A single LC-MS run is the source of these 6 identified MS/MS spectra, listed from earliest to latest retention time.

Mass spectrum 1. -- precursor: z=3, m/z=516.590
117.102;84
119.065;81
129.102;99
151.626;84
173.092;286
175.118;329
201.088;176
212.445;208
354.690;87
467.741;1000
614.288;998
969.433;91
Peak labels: 467.741 -> y7^2, 614.288 -> b6, 175.118 -> y1, 173.092 -> a2, 201.088 -> b2, 969.433 -> b9, 354.690 -> y5^2
Interpretation: AEAARDPEEFTRR
Confidence: 90%
Alternatives: none
Monoisotopic mass: 1546.7488 Da
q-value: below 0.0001

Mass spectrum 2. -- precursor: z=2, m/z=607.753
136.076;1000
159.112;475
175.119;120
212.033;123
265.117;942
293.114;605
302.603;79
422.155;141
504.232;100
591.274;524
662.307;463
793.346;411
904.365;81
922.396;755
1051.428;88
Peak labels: 136.076 -> imm(Y), 265.117 -> a2, 922.396 -> y8, 293.114 -> b2, 591.274 -> y5, 662.307 -> y6, 793.346 -> y7, 422.155 -> b3, 175.119 -> y1, 504.232 -> y4, 1051.428 -> y9, 904.365 -> y8-H2O
Interpretation: YEEMASEAER
Confidence: 99%
Alternatives: none
Monoisotopic mass: 1213.4921 Da
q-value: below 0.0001

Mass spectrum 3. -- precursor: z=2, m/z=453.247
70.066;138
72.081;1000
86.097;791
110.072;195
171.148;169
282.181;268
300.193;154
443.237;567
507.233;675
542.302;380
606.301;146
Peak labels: 72.081 -> imm(V), 86.097 -> imm(L/I), 507.233 -> y5, 443.237 -> y5-CH4SO, 542.302 -> y6-CH4SO, 282.181 -> b3-H2O, 300.193 -> b3, 606.301 -> y6
Interpretation: LSVVGAGM[+15.9949]R
Confidence: 90%
Alternatives: none
Monoisotopic mass: 904.4800 Da
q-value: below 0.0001

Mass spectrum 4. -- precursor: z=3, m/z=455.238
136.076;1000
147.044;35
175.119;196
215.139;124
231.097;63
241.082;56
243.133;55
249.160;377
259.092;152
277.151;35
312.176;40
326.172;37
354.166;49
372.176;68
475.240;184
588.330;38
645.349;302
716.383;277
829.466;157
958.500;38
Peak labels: 136.076 -> imm(Y), 249.160 -> a2, 645.349 -> y5, 716.383 -> y6, 175.119 -> y1, 475.240 -> y3, 829.466 -> y7, 259.092 -> int(EE), 215.139 -> int(LE-CO), 372.176 -> int(LEE), 231.097 -> int(EE-CO), 241.082 -> int(EE-H2O), 243.133 -> int(LE), 354.166 -> int(LEE-H2O), 312.176 -> y2, 958.500 -> y8, 588.330 -> y4, 277.151 -> b2
Interpretation: YLEELAGLYHR
Confidence: 99%
Alternatives: none
Monoisotopic mass: 1362.6932 Da
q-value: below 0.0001

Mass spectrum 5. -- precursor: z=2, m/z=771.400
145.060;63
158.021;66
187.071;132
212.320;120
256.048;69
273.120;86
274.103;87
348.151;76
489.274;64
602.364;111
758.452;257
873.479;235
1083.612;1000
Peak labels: 1083.612 -> y11, 758.452 -> y8, 873.479 -> y9, 187.071 -> b2, 602.364 -> y6, 274.103 -> b3, 273.120 -> int(SGQ), 489.274 -> y5, 145.060 -> int(SG)
Interpretation: DASGQPIDGVIGSIGR
Confidence: 90%
Alternatives: none
Monoisotopic mass: 1540.7845 Da
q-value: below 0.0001

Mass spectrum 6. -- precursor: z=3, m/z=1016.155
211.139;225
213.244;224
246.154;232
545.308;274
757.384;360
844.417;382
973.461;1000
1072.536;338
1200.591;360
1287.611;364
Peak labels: 973.461 -> y9, 844.417 -> y8, 1287.611 -> y13, 1200.591 -> y12, 757.384 -> y7, 1072.536 -> y10, 545.308 -> y5, 246.154 -> y2
Interpretation: GSLTVDYVEGGTGTPDPISGAVESPDAEVAR
Confidence: 90%
Alternatives: none
Monoisotopic mass: 3045.4415 Da
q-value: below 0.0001

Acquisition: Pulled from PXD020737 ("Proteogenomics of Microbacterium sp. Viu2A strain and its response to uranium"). The material is from Microbacterium sp. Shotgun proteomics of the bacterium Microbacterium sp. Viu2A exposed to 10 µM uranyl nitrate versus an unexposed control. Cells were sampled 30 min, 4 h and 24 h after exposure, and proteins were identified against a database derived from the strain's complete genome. Experimental condition: strain: Viu2A. Proteins were digested with trypsin. Run on Q Exactive HF.